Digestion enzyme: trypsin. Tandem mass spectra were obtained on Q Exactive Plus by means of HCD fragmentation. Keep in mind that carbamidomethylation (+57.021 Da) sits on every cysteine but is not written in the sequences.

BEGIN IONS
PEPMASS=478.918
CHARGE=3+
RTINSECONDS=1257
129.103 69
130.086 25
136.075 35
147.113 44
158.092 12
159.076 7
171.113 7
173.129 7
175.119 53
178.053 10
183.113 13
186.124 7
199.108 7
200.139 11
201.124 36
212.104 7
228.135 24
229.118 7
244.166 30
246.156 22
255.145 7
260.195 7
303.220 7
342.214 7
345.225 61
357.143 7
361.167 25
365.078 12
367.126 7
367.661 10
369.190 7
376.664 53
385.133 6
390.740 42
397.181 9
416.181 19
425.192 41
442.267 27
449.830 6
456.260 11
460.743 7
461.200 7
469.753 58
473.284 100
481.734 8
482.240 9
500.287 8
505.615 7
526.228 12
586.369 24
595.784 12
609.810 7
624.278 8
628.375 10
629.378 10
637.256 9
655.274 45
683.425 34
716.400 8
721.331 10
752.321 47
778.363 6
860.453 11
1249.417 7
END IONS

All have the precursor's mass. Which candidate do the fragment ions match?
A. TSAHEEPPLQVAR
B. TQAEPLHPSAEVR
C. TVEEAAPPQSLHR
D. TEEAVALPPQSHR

TSAHEEPPLQVAR, labeled A. Per candidate, the matched b and y ions number 15 for A, 1 for B, 2 for C and 1 for D.

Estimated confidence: 99%
Ion assignments: 175.119 y(1); 246.156 y(2); 345.225 y(3); 473.284 y(4); 586.369 y(5); 683.425 y(6); 342.214 y(6)(2+); 390.740 y(7)(2+); 397.181 b(4); 526.228 b(5); 655.274 b(6); 752.321 b(7); 376.664 b(7)(2+); 425.192 b(8)(2+); 481.734 b(9)(2+); 158.092 y(1)-NH3; 456.260 y(4)-NH3; 637.256 b(6)-H2O; 367.661 b(7)-H2O(2+); 416.181 b(8)-H2O(2+); 369.190 a(4); 159.076 internal SA; 171.113 internal VA; 200.139 internal QV-CO; 228.135 internal QV; 482.240 b(9)(2+) 13C